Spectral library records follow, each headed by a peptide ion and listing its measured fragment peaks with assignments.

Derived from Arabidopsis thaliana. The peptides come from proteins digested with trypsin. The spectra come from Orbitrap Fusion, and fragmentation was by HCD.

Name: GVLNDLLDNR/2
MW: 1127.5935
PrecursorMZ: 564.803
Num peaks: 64
86.088 3
86.097 100 imm. L/I
88.040 4 imm. D
95.602 4
102.056 2
120.082 5
129.092 5
129.104 79 a2
136.077 3
157.099 32 b2
175.121 12 y1
181.616 3
181.636 6
183.115 6
185.166 3 int. VL-CO
200.143 6 int. LN-CO
201.126 2
211.110 6
213.162 3 int. VL
225.163 6
226.122 3
228.138 17 int. LN
230.080 6 int. ND
270.186 11 b3
272.140 7 y2-NH3
289.167 67 y2
326.141 6
339.207 3
343.167 25 int. LND
369.148 3
383.162 4
387.168 4 y3-NH3
404.196 30 y3
411.231 8
454.239 4
456.253 4 int. LNDL
457.250 3
478.754 4
482.233 4 b5-NH3
483.235 5
487.269 4
499.260 3 b5
500.261 5
517.282 37 y4
596.314 3
630.367 35 y5
631.371 40
715.331 5
728.382 2
745.398 28 y6
746.399 56
826.387 3
828.418 3
842.425 6
843.420 16
859.442 32 y7
860.444 92
871.406 2
956.505 11
972.526 10 y8
973.530 52
984.502 6
999.511 3
1030.477 4
Certainty: near certain, 99%